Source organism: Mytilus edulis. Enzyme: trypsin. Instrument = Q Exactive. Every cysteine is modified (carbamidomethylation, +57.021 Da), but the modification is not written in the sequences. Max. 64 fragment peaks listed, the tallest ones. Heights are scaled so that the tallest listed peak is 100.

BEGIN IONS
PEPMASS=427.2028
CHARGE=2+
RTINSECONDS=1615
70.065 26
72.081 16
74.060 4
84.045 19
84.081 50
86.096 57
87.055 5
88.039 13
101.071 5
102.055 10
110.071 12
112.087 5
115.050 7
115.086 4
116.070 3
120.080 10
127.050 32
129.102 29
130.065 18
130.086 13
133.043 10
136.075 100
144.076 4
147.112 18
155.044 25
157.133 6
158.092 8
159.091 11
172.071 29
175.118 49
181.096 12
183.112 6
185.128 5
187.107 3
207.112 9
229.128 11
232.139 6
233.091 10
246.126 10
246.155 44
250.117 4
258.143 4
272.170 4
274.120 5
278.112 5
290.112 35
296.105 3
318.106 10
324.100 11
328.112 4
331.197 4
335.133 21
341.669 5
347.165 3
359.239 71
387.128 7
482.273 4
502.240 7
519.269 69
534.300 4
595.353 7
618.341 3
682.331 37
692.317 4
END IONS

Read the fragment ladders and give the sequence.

The neutral mass is 852.391 Da for the 2+ precursor at m/z 427.2028.

From a start of water plus a proton (19.018), the y ions read from the C-terminal end:
y1 175.118: +156.100 = R
y2 246.155: +71.037 = A
y3 359.239: +113.084 = L/I
y4 519.269: +160.030 = C(+57.02)
y5 682.331: +163.062 = Y
Subtract the last y ion from the whole peptide (MH+): 171.07 = a gap that may be G + N (this step gives no order)

b series, N-terminal end first, starting from the mass of a proton (1.007):
b2 172.071: +171.064 = a gap that may be G + N (this step gives no order)
b3 335.133: +163.062 = Y

That gives <171.064>YCLAR; these steps do not settle the rest. Each L may be isoleucine.

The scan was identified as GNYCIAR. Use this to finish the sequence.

Gap 171.064 -> GN (171.064)
Whole peptide: calculated 852.391 Da, measured 852.391.

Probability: 0.99
Fragment ions: {"imm. L/I": 86.096, "imm. N": 87.055, "imm. R-17": 112.087, "imm. C(cam)": 133.043, "imm. Y": 136.075, "a2": 144.076, "b2-17": 155.044, "int IA-28": 157.133, "y1-17": 158.092, "b2": 172.071, "y1": 175.118, "int IA": 185.128, "y2-17": 229.128, "int CI-28": 246.126, "y2": 246.155, "int NY-28": 250.117, "int CI": 274.120, "int NY": 278.112, "int YC-28": 296.105, "b3-17": 318.106, "int YC": 324.100, "b3": 335.133, "y5^2+": 341.669, "y3": 359.239, "y4-17": 502.240, "y4": 519.269, "y5": 682.331}